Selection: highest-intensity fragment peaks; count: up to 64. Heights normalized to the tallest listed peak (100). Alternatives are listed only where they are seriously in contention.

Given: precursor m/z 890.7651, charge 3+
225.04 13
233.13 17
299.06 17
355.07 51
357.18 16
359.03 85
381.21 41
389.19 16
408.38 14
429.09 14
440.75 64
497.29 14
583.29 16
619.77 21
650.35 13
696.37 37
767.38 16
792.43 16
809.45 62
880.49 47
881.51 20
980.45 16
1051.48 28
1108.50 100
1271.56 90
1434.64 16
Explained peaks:
ion	m/z
y3+ +AYK	381.21
y8+	980.45
y9+ +A	1051.48
y10+ +G	1108.50
y11+ +Y	1271.56
y12+ +Y	1434.64
b7+	696.37
b8+ +L	809.45
b9+ +A	880.49
b8-NH3+	792.43
internal AIGD	357.18
Best match: PQNATALLAIGDAYYGANNQNEAYK
ID confidence: very likely, 90%
Elemental formula: C117H176N32O40; Monoisotopic mass: 2669.2722 Da; Error: +0.5 ppm; Intensity explained: 55%; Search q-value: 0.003; Observed mass: 2669.273 Da; Residues whose order the peaks leave open: P1-L7, I10-A13, N18-E22, A23-K25

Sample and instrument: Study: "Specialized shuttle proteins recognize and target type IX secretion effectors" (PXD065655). Material from Flavobacterium johnsoniae was analysed. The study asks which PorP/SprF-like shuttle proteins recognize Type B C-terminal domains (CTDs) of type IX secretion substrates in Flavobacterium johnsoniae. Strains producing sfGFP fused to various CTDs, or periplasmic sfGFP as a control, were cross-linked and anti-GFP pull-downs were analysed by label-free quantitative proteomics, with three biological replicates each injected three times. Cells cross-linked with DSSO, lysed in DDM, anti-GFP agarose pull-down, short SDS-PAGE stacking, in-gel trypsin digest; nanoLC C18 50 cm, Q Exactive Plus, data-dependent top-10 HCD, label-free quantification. Experimental condition: strain: CJ1827 (streptomycin-resistant derivative of ATCC 17061); material: cell lysate; medium: Casitone Yeast Extract (CYE); extract: anti-GFP co-immunoprecipitation after DSSO cross-linking. Digestion was done with trypsin. The instrument was Q Exactive Plus. Note that fragments of known charge are reported as if singly charged.